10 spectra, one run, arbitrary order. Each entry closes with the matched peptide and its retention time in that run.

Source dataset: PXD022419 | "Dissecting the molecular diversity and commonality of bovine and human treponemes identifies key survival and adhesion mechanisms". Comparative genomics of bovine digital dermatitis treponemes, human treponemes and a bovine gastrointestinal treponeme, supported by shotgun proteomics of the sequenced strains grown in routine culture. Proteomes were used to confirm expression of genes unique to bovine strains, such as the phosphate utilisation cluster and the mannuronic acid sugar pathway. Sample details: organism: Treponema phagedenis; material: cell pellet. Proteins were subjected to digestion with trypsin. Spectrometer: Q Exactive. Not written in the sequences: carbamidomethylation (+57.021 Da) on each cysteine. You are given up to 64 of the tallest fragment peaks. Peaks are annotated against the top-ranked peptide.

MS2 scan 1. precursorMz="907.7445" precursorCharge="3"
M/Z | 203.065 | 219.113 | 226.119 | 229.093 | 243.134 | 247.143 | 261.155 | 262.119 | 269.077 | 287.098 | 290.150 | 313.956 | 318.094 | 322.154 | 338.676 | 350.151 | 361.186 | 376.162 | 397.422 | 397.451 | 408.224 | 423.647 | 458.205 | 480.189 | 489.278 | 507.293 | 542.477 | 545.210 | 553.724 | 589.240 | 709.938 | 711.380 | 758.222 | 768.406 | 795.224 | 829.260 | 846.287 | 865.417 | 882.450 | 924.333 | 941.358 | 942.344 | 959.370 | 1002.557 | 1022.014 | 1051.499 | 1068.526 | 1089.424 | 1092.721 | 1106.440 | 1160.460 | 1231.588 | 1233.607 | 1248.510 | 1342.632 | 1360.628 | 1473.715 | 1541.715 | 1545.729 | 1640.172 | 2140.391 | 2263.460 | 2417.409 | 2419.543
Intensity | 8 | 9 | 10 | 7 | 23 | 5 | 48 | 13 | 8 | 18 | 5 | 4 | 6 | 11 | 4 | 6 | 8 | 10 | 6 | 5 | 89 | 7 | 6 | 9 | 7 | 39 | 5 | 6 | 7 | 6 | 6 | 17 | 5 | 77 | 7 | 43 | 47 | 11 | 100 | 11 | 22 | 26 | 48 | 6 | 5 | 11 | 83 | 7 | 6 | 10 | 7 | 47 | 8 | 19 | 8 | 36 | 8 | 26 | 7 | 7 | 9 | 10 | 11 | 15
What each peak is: 261.155 = y2 +NK; 408.224 = y3 +F; 507.293 = y4 +V; 711.380 = y6 +GF; 768.406 = y7 +G; 882.450 = y8 +N; 1068.526 = y9 +W; 1231.588 = y10 +Y; 1360.628 = y11 +E; 1473.715 = y12 +L; 203.065 = b2 +SD; 318.094 = b3 +D; 846.287 = b9; 959.370 = b10 +L; 1106.440 = b11 +F; 1248.510 = b13 +AA; 865.417 = y8-NH3; 1051.499 = y9-NH3; 1342.632 = y11-H2O; 1022.014 = y18-H2O^2+; 758.222 = b8-NH3; 829.260 = b9-NH3; 941.358 = b10-H2O; 942.344 = b10-NH3; 219.113 = internal FA; 229.093 = internal GGN; 243.134 = internal LE; 247.143 = internal FV; 262.119 = internal FN; 287.098 = internal NDG; 290.150 = internal FAA; 322.154 = internal YW-CO; 350.151 = internal YW; 361.186 = internal VFN; 376.162 = internal NGGF
Candidate sequences:
- SDDNDGGNALFAALEYWNGGFVFNK	0.99
Retention time: 96.4 min

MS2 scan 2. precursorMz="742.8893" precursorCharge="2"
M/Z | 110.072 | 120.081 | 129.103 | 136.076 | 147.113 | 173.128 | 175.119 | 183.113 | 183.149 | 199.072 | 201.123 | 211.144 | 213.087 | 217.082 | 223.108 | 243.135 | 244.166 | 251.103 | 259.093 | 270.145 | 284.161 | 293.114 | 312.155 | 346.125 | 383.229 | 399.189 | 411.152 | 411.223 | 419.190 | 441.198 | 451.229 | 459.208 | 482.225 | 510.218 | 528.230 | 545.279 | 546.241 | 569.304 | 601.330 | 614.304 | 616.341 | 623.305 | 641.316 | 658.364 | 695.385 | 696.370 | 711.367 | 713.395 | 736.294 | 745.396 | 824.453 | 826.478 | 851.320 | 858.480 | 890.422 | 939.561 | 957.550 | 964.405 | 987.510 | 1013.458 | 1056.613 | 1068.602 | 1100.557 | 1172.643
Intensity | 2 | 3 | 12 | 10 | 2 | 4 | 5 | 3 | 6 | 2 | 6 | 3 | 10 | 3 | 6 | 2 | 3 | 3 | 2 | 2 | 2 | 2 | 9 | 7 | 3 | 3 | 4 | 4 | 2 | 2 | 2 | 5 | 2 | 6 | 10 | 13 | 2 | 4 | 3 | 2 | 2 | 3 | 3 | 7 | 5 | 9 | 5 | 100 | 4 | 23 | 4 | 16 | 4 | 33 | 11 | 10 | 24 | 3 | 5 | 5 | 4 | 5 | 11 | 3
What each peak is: 175.119 = y1 +R; 545.279 = y6; 658.364 = y7 +I; 745.396 = y8 +S; 858.480 = y9 +L; 957.550 = y10 +V; 1056.613 = y11 +V; 217.082 = b2 +ES; 528.230 = b5 +PDV; 199.072 = b2-H2O; 411.152 = b4-H2O; 510.218 = b5-H2O; 312.155 = internal PDV; 399.189 = internal SPDV; 411.223 = internal PDVV
Candidate sequences:
- ESPDVVLSIGQAGGR	0.99
Probable co-eluting peptide: SLSEELIPPGTSVR (2+, m/z 742.90): 201.123 = b2; 546.241 = b5; 616.341 = y6; 713.395 = y7; 826.478 = y8; 939.561 = y9; 1068.602 = y10
Retention time: 50.7 min

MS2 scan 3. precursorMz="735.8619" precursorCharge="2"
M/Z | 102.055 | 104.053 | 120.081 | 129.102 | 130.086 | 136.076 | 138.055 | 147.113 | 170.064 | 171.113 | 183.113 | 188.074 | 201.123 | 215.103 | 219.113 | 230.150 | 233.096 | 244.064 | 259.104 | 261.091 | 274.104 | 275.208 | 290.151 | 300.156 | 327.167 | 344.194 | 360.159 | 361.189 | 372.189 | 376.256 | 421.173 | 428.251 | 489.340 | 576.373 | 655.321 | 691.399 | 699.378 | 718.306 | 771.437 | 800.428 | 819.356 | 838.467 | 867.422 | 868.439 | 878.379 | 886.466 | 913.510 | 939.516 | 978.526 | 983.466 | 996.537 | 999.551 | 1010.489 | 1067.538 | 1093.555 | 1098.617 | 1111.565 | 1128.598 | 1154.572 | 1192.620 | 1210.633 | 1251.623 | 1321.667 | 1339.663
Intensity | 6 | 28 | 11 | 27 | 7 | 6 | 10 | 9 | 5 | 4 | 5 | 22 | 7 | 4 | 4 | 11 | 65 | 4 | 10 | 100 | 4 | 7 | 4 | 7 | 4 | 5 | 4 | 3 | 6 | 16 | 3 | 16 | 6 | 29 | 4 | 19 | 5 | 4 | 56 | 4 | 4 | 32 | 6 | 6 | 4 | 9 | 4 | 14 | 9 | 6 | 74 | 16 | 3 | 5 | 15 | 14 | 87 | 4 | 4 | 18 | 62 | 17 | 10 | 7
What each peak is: 147.113 = y1 +K; 275.208 = y2 +K; 376.256 = y3 +T; 489.340 = y4 +L; 576.373 = y5 +S; 691.399 = y6 +D; 838.467 = y7 +F; 939.516 = y8 +T; 996.537 = y9 +G; 1111.565 = y10 +D; 1210.633 = y11 +V; 1339.663 = y12 +E; 261.091 = b2 +ME; 360.159 = b3 +V; 129.102 = y1-H2O; 130.086 = y1-NH3; 978.526 = y9-H2O; 1093.555 = y10-H2O; 1192.620 = y11-H2O; 1321.667 = y12-H2O; 233.096 = a2; 183.113 = internal SL-H2O; 201.123 = internal SL; 215.103 = internal VD; 230.150 = internal TK; 274.104 = internal DGT; 421.173 = internal DGTF; 102.055 = imm E; 104.053 = imm M; 120.081 = imm F
Candidate sequences:
- MEVDGTFDSLTKK	0.99
Retention time: 43.4 min

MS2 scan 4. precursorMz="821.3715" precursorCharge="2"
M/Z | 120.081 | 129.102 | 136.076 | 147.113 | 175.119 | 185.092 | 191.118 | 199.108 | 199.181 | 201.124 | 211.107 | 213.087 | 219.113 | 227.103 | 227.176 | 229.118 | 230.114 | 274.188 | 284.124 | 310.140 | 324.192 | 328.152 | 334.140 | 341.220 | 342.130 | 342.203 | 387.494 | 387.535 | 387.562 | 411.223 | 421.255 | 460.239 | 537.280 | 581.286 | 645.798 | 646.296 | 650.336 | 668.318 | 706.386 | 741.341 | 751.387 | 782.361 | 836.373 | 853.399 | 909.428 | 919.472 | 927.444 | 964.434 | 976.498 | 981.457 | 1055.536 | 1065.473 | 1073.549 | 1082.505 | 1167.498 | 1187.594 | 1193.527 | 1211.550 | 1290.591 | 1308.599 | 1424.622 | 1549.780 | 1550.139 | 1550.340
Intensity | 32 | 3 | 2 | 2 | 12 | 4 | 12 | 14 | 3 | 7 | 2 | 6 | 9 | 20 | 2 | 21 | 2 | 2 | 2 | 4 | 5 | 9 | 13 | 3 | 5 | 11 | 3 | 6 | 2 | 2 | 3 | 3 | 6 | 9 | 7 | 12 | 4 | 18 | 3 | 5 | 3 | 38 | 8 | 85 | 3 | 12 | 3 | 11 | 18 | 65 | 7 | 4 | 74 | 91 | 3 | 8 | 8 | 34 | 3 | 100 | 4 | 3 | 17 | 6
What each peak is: 175.119 = y1 +R; 274.188 = y2 +V; 421.255 = y3 +F; 581.286 = y4 +C; 668.318 = y5 +S; 782.361 = y6 +N; 853.399 = y7 +A; 981.457 = y8 +Q; 1082.505 = y9 +T; 1211.550 = y10 +E; 1308.599 = y11 +P; 219.113 = b2 +FA; 334.140 = b3 +D; 836.373 = y7-NH3; 964.434 = y8-NH3; 1065.473 = y9-NH3; 1193.527 = y10-H2O; 1290.591 = y11-H2O; 645.798 = y11-H2O^2+; 646.296 = y11-NH3^2+; 191.118 = a2; 185.092 = internal DP-CO; 199.108 = internal PE-CO; 213.087 = internal DP; 227.103 = internal PE; 230.114 = internal TQ; 284.124 = internal ADP; 310.140 = internal PET-H2O; 328.152 = internal PET; 342.130 = internal DPE; 120.081 = imm F
Candidate sequences:
- FADPETQANSCFVR	0.99
Probable co-eluting peptide: EVLLNPGPATTTDSVK (2+, m/z 821.44): 147.113 = y1; 229.118 = b2; 342.203 = b3; 650.336 = y6; 751.387 = y7; 919.472 = y9; 976.498 = y10; 1073.549 = y11; 1187.594 = y12
Retention time: 43.3 min

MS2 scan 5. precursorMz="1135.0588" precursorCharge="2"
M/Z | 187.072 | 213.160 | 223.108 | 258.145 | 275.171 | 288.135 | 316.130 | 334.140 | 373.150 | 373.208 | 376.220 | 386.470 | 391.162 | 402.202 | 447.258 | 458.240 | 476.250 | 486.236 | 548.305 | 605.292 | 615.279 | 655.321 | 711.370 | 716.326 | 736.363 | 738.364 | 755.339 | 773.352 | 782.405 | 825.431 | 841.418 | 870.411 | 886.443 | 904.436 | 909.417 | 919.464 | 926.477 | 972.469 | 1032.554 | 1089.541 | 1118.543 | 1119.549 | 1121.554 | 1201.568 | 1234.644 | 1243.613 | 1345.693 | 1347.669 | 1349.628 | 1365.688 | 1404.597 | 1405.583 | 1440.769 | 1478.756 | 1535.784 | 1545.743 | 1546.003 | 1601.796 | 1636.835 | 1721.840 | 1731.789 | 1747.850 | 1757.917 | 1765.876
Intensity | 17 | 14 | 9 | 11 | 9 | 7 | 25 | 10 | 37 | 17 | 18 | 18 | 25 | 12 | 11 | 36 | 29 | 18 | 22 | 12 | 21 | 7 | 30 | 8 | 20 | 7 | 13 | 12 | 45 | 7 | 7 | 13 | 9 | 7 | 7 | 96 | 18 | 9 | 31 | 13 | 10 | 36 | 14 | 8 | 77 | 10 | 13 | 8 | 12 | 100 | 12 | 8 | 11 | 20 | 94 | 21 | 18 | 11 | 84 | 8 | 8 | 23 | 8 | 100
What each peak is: 275.171 = y2 +QK; 376.220 = y3 +T; 447.258 = y4 +A; 548.305 = y5 +T; 711.370 = y6 +Y; 782.405 = y7 +A; 919.464 = y8 +H; 1032.554 = y9 +I; 1234.644 = y11 +TT; 1365.688 = y12 +M; 1478.756 = y13 +L; 1535.784 = y14 +G; 1636.835 = y15 +T; 1765.876 = y16 +E; 187.072 = b2 +EG; 334.140 = b3 +F; 391.162 = b4 +G; 904.436 = b9; 1721.840 = b16; 258.145 = y2-NH3; 1347.669 = y12-H2O; 1747.850 = y16-H2O; 316.130 = b3-H2O; 373.150 = b4-H2O; 486.236 = b5-H2O; 615.279 = b6-H2O; 716.326 = b7-H2O; 773.352 = b8-H2O
Candidate sequences:
- EGFGIETGLMTTIHAYTATQK	0.99
Retention time: 67.8 min

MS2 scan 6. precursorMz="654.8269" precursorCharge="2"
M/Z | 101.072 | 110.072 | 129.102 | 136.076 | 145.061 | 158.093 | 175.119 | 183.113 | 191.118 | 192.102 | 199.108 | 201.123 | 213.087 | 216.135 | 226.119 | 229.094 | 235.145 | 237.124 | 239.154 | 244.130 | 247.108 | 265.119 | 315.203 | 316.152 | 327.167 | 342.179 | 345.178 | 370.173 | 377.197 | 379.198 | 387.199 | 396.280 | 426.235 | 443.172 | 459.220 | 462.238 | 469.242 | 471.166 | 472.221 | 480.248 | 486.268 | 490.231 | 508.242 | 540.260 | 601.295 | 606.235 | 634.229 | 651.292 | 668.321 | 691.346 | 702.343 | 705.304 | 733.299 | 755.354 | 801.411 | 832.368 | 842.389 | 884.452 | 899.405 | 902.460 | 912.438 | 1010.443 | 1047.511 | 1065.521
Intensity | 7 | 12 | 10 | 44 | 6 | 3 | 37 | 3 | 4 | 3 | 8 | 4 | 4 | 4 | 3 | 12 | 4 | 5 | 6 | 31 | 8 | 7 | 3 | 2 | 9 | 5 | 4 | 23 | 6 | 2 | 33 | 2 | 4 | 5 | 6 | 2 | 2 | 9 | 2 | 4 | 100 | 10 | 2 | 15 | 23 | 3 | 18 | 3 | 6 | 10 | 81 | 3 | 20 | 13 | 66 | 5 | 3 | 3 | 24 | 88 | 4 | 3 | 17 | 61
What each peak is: 175.119 = y1 +R; 387.199 = y3 +PD; 486.268 = y4 +V; 601.295 = y5 +D; 702.343 = y6 +T; 801.411 = y7 +V; 902.460 = y8 +T; 1065.521 = y9 +Y; 145.061 = b2 +SG; 244.130 = b3 +V; 508.242 = b5 +YT; 158.093 = y1-NH3; 370.173 = y3-NH3; 469.242 = y4-NH3; 884.452 = y8-H2O; 1047.511 = y9-H2O; 226.119 = b3-H2O; 490.231 = b5-H2O; 216.135 = a3; 480.248 = a5; 183.113 = internal TV-H2O; 201.123 = internal TV; 213.087 = internal PD; 237.124 = internal YT-CO; 247.108 = internal YT-H2O; 265.119 = internal YT; 316.152 = internal VTD; 136.076 = imm Y
Candidate sequences:
- SGVYTVTDVPDR	0.99
Probable co-eluting peptide: SDMHYVVTQGSSQYAMR (3+, m/z 653.96): 377.197 = y3; 471.166 = b4; 540.260 = y4; 634.229 = b5; 668.321 = y5; 733.299 = b6; 755.354 = y6; 832.368 = b7; 842.389 = y7; 899.405 = y8
Retention time: 39.7 min

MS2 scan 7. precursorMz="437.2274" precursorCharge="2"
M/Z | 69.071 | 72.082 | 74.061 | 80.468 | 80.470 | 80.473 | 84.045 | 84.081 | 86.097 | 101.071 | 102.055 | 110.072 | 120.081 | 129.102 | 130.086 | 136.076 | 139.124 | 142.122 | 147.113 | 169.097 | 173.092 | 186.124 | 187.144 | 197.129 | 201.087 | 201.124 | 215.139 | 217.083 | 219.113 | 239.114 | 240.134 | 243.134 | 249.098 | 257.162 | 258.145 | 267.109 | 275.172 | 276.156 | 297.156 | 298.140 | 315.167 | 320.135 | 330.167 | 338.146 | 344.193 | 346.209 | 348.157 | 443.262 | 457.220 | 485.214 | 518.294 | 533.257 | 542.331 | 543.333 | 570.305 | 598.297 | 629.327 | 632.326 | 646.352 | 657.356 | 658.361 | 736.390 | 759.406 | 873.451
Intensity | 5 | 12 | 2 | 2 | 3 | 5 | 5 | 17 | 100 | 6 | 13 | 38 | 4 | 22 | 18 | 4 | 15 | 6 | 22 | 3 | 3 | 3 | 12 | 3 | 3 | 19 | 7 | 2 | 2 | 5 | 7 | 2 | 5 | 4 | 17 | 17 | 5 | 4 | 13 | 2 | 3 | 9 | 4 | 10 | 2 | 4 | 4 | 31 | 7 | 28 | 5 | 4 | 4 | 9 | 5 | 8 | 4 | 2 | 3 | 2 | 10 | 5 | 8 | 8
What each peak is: 147.113 = y1 +K; 276.156 = y2 +E; 736.390 = y6; 267.109 = b2 +HE; 338.146 = b3 +A; 485.214 = b4 +F; 598.297 = b5 +I; 129.102 = y1-H2O; 130.086 = y1-NH3; 258.145 = y2-H2O; 518.294 = y4-H2O; 249.098 = b2-H2O; 320.135 = b3-H2O; 239.114 = a2; 457.220 = a4; 570.305 = a5; 873.451 = prec; 173.092 = internal EA-CO; 201.087 = internal EA; 219.113 = internal AF; 243.134 = internal IE; 348.157 = internal EAF; 84.045 = imm E-H2O; 84.081 = imm K-NH3; 86.097 = imm L/I; 102.055 = imm E; 110.072 = imm H; 120.081 = imm F
Candidate sequences:
- HEAFIEK	0.99
Probable co-eluting peptide: ITDVPAQK (2+, m/z 436.25): 215.139 = b2; 275.172 = y2; 330.167 = b3; 346.209 = y3; 443.262 = y4; 542.331 = y5; 657.356 = y6
Retention time: 20.8 min

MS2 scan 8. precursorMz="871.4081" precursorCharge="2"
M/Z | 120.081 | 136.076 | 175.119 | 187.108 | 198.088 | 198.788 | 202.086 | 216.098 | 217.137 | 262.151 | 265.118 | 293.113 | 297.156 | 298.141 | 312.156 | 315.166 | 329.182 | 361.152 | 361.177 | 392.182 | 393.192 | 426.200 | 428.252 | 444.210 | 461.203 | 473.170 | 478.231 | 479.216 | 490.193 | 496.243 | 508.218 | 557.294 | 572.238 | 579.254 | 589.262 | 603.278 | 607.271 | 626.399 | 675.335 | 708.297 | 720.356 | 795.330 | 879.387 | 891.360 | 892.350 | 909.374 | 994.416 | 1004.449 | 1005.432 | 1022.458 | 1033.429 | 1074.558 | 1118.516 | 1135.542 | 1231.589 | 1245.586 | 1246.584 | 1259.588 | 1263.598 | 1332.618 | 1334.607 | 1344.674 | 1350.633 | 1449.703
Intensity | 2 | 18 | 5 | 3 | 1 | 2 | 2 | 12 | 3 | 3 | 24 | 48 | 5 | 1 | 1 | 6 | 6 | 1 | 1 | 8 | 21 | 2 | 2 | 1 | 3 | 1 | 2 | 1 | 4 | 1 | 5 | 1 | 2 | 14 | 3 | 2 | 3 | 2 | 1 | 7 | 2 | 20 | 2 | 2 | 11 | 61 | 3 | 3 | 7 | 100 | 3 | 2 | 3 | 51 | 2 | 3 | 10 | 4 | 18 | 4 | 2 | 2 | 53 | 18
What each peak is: 175.119 = y1 +R; 262.151 = y2 +S; 393.192 = y3 +M; 508.218 = y4 +D; 579.254 = y5 +A; 708.297 = y6 +E; 795.330 = y7 +S; 909.374 = y8 +N; 1022.458 = y9 +I; 1135.542 = y10 +I; 1263.598 = y11 +Q; 1350.633 = y12 +S; 1449.703 = y13 +V; 293.113 = b2 +YE; 392.182 = b3 +V; 479.216 = b4 +S; 607.271 = b5 +Q; 720.356 = b6 +I; 891.360 = y8-H2O; 892.350 = y8-NH3; 1004.449 = y9-H2O; 1005.432 = y9-NH3; 1118.516 = y10-NH3; 1245.586 = y11-H2O; 1246.584 = y11-NH3; 461.203 = b4-H2O; 589.262 = b5-H2O; 265.118 = a2; 187.108 = internal VS; 198.088 = internal SQ-H2O; 216.098 = internal SQ; 297.156 = internal VSQ-H2O; 315.166 = internal VSQ; 329.182 = internal SQI; 428.252 = internal VSQI; 444.210 = internal EVSQ; 136.076 = imm Y
Candidate sequences:
- YEVSQIINSEADMSR	0.99
Retention time: 53.9 min

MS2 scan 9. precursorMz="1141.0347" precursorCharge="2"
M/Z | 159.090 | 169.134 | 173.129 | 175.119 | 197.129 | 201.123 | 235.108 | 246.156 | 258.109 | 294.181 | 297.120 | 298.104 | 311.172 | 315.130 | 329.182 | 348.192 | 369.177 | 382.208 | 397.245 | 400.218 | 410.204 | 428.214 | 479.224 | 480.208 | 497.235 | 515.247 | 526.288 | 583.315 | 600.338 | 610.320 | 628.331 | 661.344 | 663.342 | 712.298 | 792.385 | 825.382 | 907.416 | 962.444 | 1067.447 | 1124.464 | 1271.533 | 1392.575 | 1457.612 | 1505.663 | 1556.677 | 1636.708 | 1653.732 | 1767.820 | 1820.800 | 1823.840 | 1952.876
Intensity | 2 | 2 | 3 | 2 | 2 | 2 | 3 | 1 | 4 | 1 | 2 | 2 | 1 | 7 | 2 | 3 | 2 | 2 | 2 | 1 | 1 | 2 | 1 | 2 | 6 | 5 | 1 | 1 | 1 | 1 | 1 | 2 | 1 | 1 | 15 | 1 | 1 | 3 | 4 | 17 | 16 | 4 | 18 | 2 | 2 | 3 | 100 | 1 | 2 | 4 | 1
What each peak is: 175.119 = y1 +R; 246.156 = y2 +A; 661.344 = y6; 792.385 = y7 +M; 907.416 = y8 +D; 1067.447 = y9 +C; 1124.464 = y10 +G; 1271.533 = y11 +F; 1457.612 = y12 +W; 1556.677 = y13 +V; 1653.732 = y14 +P; 1823.840 = y16 +GI; 1952.876 = y17 +E; 201.123 = b2 +SI; 329.182 = b3 +Q; 515.247 = b5 +EG; 628.331 = b6 +I; 1636.708 = y14-NH3; 311.172 = b3-H2O; 497.235 = b5-H2O; 610.320 = b6-H2O; 173.129 = a2; 600.338 = a6; 169.134 = internal PV-CO; 197.129 = internal PV; 258.109 = internal QE; 297.120 = internal QEG-H2O; 315.130 = internal QEG; 428.214 = internal IQEG; 159.090 = imm W
Candidate sequences:
- SIQEGIPVWFGCDMGQMVAR	0.99
Retention time: 74.8 min

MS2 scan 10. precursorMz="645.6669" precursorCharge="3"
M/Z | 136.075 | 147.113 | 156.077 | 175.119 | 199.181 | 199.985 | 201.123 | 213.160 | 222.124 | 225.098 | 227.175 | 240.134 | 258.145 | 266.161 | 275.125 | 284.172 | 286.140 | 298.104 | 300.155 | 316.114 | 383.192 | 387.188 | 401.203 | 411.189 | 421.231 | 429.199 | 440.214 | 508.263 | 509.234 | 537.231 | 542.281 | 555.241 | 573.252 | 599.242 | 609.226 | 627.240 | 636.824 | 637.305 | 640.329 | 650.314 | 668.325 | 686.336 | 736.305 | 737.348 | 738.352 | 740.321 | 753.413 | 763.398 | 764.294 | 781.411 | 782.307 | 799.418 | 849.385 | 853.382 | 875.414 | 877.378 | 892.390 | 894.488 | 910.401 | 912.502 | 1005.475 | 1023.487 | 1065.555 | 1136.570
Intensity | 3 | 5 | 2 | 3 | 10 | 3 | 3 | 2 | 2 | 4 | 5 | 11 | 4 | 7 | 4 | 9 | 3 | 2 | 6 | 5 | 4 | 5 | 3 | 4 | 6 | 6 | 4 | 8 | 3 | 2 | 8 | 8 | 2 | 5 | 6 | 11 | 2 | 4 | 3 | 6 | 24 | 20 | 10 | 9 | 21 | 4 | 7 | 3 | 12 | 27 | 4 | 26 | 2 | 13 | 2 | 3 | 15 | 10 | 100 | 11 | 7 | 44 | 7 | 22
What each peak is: 147.113 = y1 +K; 284.172 = y2 +H; 421.231 = y3 +H; 508.263 = y4 +S; 637.305 = y5 +E; 738.352 = y6 +T; 853.382 = y7 +D; 910.401 = y8 +G; 1023.487 = y9 +I; 1136.570 = y10 +L; 258.145 = b2 +EK; 387.188 = b3 +E; 573.252 = b5 +AD; 686.336 = b6 +L; 799.418 = b7 +I; 912.502 = b8 +L; 266.161 = y2-H2O; 892.390 = y8-H2O; 1005.475 = y9-H2O; 240.134 = b2-H2O; 440.214 = b4-H2O; 555.241 = b5-H2O; 668.325 = b6-H2O; 781.411 = b7-H2O; 894.488 = b8-H2O; 199.181 = internal LI-CO; 225.098 = internal SH; 227.175 = internal LI; 275.125 = internal HH; 286.140 = internal IGD; 298.104 = internal EAD-H2O; 300.155 = internal ADL; 316.114 = internal EAD; 429.199 = internal EADL
Candidate sequences:
- EKEADLILIGDTESHHK	0.99
Retention time: 35.7 min